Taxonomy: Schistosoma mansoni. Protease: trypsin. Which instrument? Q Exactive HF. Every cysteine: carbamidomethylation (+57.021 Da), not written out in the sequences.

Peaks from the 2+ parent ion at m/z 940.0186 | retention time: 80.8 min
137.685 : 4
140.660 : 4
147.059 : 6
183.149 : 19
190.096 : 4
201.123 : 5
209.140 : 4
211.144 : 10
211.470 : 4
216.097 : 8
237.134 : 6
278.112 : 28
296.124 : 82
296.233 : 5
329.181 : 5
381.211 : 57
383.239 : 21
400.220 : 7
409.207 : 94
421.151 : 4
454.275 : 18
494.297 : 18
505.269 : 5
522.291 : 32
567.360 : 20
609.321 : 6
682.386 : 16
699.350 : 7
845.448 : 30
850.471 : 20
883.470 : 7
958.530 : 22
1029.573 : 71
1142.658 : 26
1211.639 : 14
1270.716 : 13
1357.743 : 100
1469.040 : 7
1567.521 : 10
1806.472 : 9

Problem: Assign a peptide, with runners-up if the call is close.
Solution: {"(pyro)-QSPLISQLALYDIAHVK": "99%"}

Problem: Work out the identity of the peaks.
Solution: 183.149 int. PL-CO | 201.123 int. IS | 209.140 int. HV-CO | 211.144 int. PL | 216.097 int. SQ | 237.134 int. HV | 278.112 b3-H2O | 296.124 b3 | 329.181 int. ISQ | 381.211 a4 | 383.239 y3 | 400.220 int. SQLA | 409.207 b4 | 454.275 y4 | 494.297 a5 | 505.269 b5-NH3 | 522.291 b5 | 567.360 y5 | 609.321 b6 | 682.386 y6 | 845.448 y7 | 850.471 b8 | 958.530 y8 | 1029.573 y9 | 1142.658 y10 | 1270.716 y11 | 1357.743 y12

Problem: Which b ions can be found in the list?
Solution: b3, b4, b5, b6 and b8.